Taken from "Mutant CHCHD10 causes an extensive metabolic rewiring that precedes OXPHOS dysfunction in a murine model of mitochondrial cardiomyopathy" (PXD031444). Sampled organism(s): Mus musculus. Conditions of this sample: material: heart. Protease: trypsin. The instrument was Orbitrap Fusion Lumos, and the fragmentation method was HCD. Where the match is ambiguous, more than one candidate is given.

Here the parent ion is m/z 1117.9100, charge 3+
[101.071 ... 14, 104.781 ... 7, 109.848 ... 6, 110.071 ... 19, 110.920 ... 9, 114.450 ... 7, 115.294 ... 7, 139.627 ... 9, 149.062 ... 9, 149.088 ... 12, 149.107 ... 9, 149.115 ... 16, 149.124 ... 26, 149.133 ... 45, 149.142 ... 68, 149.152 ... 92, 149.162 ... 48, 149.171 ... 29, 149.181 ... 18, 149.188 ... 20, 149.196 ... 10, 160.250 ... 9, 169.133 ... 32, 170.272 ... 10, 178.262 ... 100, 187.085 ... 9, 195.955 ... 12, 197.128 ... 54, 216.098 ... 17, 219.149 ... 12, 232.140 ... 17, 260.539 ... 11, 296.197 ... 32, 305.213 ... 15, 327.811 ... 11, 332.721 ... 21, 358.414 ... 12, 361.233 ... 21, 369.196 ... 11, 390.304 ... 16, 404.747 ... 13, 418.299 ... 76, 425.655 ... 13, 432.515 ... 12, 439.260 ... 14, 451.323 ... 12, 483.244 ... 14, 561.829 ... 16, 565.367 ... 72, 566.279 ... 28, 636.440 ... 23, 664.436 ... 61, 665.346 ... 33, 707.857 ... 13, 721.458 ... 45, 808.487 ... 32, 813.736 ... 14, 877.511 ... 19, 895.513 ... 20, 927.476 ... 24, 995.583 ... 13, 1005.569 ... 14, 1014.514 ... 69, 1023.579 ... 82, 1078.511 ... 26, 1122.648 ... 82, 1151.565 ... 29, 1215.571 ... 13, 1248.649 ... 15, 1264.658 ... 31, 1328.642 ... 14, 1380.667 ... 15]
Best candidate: [+304.2071]-IFVGSSQVPVVFENTDLHSYVVM[+15.9949]NHGR
Estimated confidence: confident, 99%
Mods: a TMTpro tag on the N-terminus and oxidation on M23
Molecular formula: C144[13C]7H232N38[15N]2O44S
Calculated mass: 3350.7042 Da
Explained intensity: 51%
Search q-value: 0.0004
Protein match: Nidogen-1 (Nid1, P10493)
Location: 440-466
Species: Mus musculus
Observed mass: 3350.708 Da
Peak identities: b8 at 1122.648; b7 at 1023.579; b1 at 418.299; b2 at 565.367; y9-CH4SO at 1014.514; b3 at 664.436; b4 at 721.458; y6-CH4SO at 665.346; b5 at 808.487; internal-VPV at 296.197; y11-CH4SO at 1264.658; y10-CH4SO at 1151.565; y5-CH4SO at 566.279; y9 at 1078.511; y8-CH4SO at 927.476; a3 at 636.440; b6 at 895.513; imm H at 110.071; b6-H2O at 877.511; y2 at 232.140; a1 at 390.304; cleaved tag at 305.213; y4 at 483.244; b7-H2O at 1005.569; y11 at 1328.642; imm Q at 101.071; a7 at 995.583; y10 at 1215.571; y3 at 369.196